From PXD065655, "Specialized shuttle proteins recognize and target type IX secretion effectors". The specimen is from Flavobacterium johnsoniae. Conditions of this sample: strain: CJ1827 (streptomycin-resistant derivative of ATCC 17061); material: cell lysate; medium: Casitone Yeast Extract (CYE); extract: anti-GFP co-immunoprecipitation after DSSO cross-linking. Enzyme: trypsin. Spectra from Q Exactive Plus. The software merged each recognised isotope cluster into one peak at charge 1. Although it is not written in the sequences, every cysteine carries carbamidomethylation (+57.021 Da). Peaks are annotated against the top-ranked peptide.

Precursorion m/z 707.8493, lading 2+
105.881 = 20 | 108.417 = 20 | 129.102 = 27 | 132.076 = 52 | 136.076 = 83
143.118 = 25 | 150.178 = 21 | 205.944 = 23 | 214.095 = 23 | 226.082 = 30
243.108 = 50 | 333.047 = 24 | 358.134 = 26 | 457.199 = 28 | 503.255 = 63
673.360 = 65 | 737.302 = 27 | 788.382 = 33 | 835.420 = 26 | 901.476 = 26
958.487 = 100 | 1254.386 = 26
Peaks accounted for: no ion series assigned
Best match: unassigned